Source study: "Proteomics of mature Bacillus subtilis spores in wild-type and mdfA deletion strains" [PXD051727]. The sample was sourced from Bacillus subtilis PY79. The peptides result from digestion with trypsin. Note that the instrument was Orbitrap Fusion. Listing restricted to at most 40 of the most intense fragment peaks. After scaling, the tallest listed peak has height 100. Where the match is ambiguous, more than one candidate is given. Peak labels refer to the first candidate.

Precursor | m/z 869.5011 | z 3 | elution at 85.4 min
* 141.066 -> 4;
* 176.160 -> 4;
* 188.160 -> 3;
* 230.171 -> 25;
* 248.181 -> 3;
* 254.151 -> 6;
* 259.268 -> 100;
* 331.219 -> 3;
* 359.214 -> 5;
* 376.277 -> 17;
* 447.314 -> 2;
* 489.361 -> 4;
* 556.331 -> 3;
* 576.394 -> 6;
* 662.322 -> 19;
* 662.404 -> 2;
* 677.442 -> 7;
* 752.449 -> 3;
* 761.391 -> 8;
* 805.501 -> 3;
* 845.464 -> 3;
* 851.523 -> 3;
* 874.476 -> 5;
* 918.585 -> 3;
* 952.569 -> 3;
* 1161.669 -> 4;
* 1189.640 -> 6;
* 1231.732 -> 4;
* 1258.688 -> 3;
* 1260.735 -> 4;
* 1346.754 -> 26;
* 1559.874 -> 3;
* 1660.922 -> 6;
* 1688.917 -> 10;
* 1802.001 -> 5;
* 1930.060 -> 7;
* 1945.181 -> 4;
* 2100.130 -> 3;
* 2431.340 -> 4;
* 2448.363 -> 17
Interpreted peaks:
y1 +K(tmt)	376.277
y2 +I	489.361
y3 +S	576.394
y4 +T	677.442
y5 +Q	805.501
y6 +L	918.585
y9 +GGE	1161.669
y10 +V	1260.735
y14	1945.181
b1 +(tmt)-E	359.214
b4 +STD	662.322
b5 +V	761.391
b6 +I	874.476
b7 +K(tmt)	1231.732
b8 +D	1346.754
b11 +VGG	1559.874
b12 +E	1688.917
b13 +L	1802.001
b14 +Q	1930.060
b16-H2O	2100.130
a1	331.219
a12	1660.922
cleaved tag	230.171
Possible peptides:
  (tmt)-ESTDVIK(tmt)DVGGELQTSIK(tmt) (prob. 99%)
Monoisotopic mass: 2605.4783 Da; Precursor error: +1.2 ppm; From protein: Uncharacterized membrane protein YhaH (yhaH, O07516); Protein positions: 68-85; Taxon: Bacillus subtilis; Residues the ladder does not order: S2-D4